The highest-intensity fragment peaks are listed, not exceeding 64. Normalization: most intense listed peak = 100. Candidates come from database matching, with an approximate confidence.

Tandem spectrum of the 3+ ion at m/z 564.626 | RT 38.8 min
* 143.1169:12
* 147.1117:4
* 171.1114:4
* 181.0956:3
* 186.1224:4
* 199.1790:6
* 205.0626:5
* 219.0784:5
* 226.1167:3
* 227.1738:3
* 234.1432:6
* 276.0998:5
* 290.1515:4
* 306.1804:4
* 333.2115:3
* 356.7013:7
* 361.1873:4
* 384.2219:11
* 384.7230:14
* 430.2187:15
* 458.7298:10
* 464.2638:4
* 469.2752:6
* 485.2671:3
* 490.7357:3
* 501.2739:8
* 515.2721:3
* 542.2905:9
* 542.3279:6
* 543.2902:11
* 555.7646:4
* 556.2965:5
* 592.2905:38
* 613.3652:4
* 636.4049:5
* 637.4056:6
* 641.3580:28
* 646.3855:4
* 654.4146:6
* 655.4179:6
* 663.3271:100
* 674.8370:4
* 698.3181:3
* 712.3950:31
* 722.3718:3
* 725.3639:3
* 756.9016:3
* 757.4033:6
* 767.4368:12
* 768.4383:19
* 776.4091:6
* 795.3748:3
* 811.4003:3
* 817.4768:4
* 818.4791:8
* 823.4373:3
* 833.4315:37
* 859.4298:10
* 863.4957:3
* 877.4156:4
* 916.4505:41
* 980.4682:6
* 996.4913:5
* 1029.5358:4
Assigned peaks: 147.1117 y1+, 234.1432 y2+, 333.2115 y3+, 592.2905 y6+, 663.3271 y7+, 776.4091 y8+, 833.4315 y9+, 980.4682 y10+, 490.7357 y10++, 485.2671 b4+, 542.2905 b5+, 641.3580 b6+, 712.3950 b7+, 356.7013 b7++, 859.4298 b8+, 430.2187 b8++, 916.4505 b9+, 458.7298 b9++, 1029.5358 b10+, 515.2721 b10++, 613.3652 a6+, 543.2902 parent-CH4SO+++, 143.1169 internal IG-CO, 171.1114 internal IG, 205.0626 internal M[Oxidation]G, 219.0784 internal AM[Oxidation], 276.0998 internal AM[Oxidation]G
Rank 1: K[Carbamidomethyl]ADIGVAM[Oxidation]GIAGSDVSK
Estimated probability: 0.45
Other candidates: [Carbamidomethyl]-KADIGVAM[Oxidation]GIAGSDVSK (0.35)
Same sequence; the site is what is uncertain.

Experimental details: Origin (species): Homo sapiens. The digest was prepared with trypsin. Spectra were acquired by HCD fragmentation; the instrument was Orbitrap Fusion Lumos.